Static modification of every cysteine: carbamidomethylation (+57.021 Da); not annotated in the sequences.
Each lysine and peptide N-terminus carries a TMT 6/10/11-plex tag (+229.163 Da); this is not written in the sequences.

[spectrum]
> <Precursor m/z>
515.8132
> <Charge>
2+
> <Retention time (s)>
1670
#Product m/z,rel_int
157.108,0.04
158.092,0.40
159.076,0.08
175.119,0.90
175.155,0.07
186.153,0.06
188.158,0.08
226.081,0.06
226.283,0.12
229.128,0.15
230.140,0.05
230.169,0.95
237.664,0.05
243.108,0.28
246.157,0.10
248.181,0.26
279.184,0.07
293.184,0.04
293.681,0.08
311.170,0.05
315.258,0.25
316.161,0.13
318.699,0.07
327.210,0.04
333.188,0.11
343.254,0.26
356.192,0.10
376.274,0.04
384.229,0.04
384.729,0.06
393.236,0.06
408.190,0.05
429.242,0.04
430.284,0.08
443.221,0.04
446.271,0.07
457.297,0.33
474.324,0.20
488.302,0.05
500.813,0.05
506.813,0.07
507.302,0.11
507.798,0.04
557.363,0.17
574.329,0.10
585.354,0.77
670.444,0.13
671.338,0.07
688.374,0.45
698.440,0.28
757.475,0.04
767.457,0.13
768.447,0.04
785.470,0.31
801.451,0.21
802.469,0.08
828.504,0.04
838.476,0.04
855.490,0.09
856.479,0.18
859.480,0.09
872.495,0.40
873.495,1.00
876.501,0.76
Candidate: INQLSAR [secure]
Chemical formula: C41[13C]4H80N13[15N]O13
Theoretical neutral mass: 1029.6134 Da
Precursor error: -1.5 ppm
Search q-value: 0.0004
Protein's organism: Homo sapiens
Observed mass: 1029.612 Da
Fragment assignments:
ion	m/z
y1-18	157.108
y1-17	158.092
internal SA	159.076
y1	175.119
y2-17	229.128
cleaved tag	230.169
internal NQ	243.108
y2	246.157
a1	315.258
y3-17	316.161
y3	333.188
b1	343.254
internal NQL	356.192
y4-17	429.242
internal NQLS	443.221
y4	446.271
b2	457.297
prec-18^2+	506.813
prec-17^2+	507.302
a3	557.363
y5	574.329
b3	585.354
a4	670.444
y6	688.374
b4	698.440
a5	757.475
b5-18	767.457
b5-17	768.447
b5	785.470

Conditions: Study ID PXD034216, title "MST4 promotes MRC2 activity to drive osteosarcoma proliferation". Organism: Homo sapiens. Conditions of this sample: strain: SaOS-2; material: osteosarcoma cells; tmt mix: MST4 overexpression and empty vector control, three replicates each. enzyme=trypsin. Which instrument and fragmentation? Orbitrap Fusion and HCD.